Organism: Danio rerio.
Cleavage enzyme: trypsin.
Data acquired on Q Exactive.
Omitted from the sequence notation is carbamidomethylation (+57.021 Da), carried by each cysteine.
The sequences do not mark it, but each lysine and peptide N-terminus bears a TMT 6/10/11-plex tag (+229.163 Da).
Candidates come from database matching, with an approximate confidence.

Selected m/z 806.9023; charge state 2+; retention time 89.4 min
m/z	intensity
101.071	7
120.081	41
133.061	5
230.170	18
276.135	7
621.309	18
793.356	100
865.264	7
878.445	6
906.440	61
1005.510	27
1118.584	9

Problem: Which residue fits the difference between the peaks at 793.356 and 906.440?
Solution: The gap equals 113.084 and corresponds to leucine or isoleucine (L/I), which has a residue mass of 113.084.

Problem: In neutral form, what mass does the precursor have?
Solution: 1611.790 Da, the result of (m/z minus 1.00728) times 2.

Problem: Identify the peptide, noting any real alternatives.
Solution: FEDGDLVLFQSN (0.99)

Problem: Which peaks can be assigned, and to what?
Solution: 793.356 is b(5), 906.440 is b(6), 120.081 is Imm-F, 1005.510 is b(7), 230.170 is whole tag, 621.309 is b(3), 1118.584 is b(8), 101.071 is Imm-Q, 276.135 is internal-FQ, 878.445 is a(6), 133.061 is y(1)

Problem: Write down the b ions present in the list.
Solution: b3, b5, b6, b7 and b8.

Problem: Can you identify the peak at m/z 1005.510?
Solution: For m/z 1005.510, the assignment is b(7): the first 7 residues (FEDGDLV), charge 1+.